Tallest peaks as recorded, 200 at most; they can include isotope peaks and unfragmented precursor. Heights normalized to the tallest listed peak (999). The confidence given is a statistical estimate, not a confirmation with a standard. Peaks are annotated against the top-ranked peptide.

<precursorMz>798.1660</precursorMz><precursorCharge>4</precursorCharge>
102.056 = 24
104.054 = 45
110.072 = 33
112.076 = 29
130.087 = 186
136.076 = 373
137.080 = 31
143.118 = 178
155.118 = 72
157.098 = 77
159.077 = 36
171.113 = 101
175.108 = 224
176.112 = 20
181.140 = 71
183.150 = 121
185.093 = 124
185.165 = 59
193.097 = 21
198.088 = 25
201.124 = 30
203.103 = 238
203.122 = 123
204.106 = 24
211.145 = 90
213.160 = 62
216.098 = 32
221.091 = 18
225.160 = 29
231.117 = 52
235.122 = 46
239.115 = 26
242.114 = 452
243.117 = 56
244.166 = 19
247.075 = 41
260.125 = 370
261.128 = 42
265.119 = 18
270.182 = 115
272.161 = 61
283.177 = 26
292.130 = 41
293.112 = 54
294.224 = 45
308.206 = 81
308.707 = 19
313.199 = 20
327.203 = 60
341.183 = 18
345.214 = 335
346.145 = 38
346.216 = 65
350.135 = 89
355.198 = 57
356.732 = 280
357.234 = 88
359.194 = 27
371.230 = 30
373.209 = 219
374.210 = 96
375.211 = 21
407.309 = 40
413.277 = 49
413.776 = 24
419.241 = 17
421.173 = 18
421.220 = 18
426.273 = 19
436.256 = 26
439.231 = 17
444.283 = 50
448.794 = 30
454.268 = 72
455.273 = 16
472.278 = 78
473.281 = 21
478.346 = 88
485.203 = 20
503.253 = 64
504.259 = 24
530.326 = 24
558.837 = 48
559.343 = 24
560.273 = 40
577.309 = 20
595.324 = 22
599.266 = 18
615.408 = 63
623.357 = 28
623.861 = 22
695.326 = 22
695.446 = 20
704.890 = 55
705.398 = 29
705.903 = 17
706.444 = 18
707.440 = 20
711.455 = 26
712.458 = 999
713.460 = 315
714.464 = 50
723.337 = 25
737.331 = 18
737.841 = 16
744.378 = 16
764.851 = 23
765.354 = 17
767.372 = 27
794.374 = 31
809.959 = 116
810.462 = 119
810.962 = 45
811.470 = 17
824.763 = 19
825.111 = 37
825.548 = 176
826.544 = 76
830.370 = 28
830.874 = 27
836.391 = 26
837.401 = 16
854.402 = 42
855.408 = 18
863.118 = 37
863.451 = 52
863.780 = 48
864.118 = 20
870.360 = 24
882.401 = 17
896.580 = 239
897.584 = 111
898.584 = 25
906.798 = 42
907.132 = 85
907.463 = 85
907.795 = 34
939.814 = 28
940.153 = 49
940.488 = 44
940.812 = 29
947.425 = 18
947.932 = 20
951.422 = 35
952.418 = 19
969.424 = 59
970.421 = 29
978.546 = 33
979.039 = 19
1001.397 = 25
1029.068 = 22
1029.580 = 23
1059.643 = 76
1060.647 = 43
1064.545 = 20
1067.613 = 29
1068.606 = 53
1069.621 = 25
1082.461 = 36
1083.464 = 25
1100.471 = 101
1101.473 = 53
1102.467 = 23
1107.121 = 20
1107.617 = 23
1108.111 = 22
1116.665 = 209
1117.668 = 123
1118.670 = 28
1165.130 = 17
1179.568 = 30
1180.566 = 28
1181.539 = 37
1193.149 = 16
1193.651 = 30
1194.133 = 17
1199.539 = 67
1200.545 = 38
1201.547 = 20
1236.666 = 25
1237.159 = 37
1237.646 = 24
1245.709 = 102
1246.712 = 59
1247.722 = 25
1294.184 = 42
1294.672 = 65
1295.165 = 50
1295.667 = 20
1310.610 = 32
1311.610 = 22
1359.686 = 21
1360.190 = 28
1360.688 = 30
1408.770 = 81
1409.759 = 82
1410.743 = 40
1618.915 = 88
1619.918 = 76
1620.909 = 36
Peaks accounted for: y1 +R[+6.0201] at 181.140, y2 +L at 294.224, y3 +I at 407.309, y4 +A at 478.346, y5 +H at 615.408, y5 2+ at 308.206, y6 +P at 712.458, y6 2+ at 356.732, y7 +L at 825.548, y7 2+ at 413.277, y8 +A at 896.580, y8 2+ at 448.794, y9 +Y at 1059.643, y9 2+ at 530.326, y10 +G at 1116.665, y10 2+ at 558.837, y11 +E at 1245.709, y11 2+ at 623.357, y12 +Y at 1408.770, y12 2+ at 704.890, y14 +PI at 1618.915, y14 2+ at 809.959, y17 2+ +HTV at 978.546, y18 2+ +T at 1029.068, y20 2+ +GV at 1107.121, y22 2+ +GD at 1193.149, y23 2+ +S at 1236.666, y24 3+ +D at 863.118, y25 2+ +M at 1359.686, y25 3+ at 906.798, y26 3+ +V at 939.814, b2 +TT at 203.103, b3 +G at 260.125, b4 +I at 373.209, b5 +V at 472.278, b2-H2O at 185.093, b3-H2O at 242.114, b4-H2O at 355.198, b5-H2O at 454.268, a2 at 175.108, a4 at 345.214, a5 at 444.283, int. GI-CO at 143.118, int. GV at 157.098, int. TG at 159.077, int. GI at 171.113, int. PI-CO at 183.150, int. IV-CO at 185.165, int. GY-CO at 193.097, int. VT at 201.124, int. VM-CO at 203.122, int. PI at 211.145, int. IV at 213.160, int. GY at 221.091, int. VM at 231.117, int. PH at 235.122, int. TH at 239.115, int. MD at 247.075, int. YE-CO at 265.119, int. GIV at 270.182, int. TGI at 272.161, int. GYA at 292.130, int. YE at 293.112, int. VMD at 346.145, int. YEG at 350.135, int. TGIV at 371.230, int. PIY at 374.210, int. ALPH at 419.241, int. EGYA at 421.173, int. VTHT at 439.231, int. VPIY at 473.281, int. PIYE at 503.253, int. PIYEG at 560.273, int. PIYEGY at 723.337, imm E at 102.056, imm M at 104.054, imm H at 110.072, imm Y at 136.076, imm Y 13C at 137.080, a2 13C at 176.112, b2 13C at 204.106, b3-H2O 13C at 243.117, b3 13C at 261.128, y5 2+ 13C at 308.707, a4 13C at 346.216, y6 2+ 13C at 357.234, int. PIY 13C at 375.211, y7 2+ 13C at 413.776, b5-H2O 13C at 455.273, int. PIYE 13C at 504.259, y10 2+ 13C at 559.343, y11 2+ 13C at 623.861, y12 2+ 13C at 705.398, y12 2+ 13C2 at 705.903, y6 13C at 713.460, y6 13C2 at 714.464, y14 2+ 13C at 810.462, y14 2+ 13C2 at 810.962, y14 2+ 13C3 at 811.470, y7 13C at 826.544, y24 3+ 13C at 863.451, y24 3+ 13C2 at 863.780, y24 3+ 13C3 at 864.118, y8 13C at 897.584, y8 13C2 at 898.584, y25 3+ 13C at 907.132, y25 3+ 13C2 at 907.463, y25 3+ 13C3 at 907.795, y26 3+ 13C at 940.153, y26 3+ 13C2 at 940.488, y9 13C at 1060.647, y20 2+ 13C at 1107.617, y20 2+ 13C2 at 1108.111, y10 13C at 1117.668, y10 13C2 at 1118.670, y22 2+ 13C at 1193.651, y23 2+ 13C at 1237.159, y11 13C at 1246.712, y11 13C2 at 1247.722, y25 2+ 13C at 1360.190, y25 2+ 13C2 at 1360.688, y14 13C at 1619.918, y14 13C2 at 1620.909
Top candidate: TTGIVMDSGDGVTHTVPIYEGYALPHAILR[+6.0201], 99%
PTMs: a heavy SILAC label on R30; Chemical formula: C136[13C]6H223N37O44S; Theoretical neutral mass: 3188.6272 Da; Precursor error: +2.4 ppm; Share of listed intensity explained: 80%; Bond coverage: 23 of 29; Measured neutral mass: 3188.635 Da; Order not fixed by the main ion series: G9-D10, G11-V12, H14-V16, P17-I18

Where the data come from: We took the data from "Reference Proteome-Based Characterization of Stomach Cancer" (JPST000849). The biological material was derived from Homo sapiens. The digest was prepared with trypsin. Tandem mass spectra were obtained on Q Exactive by means of HCD fragmentation.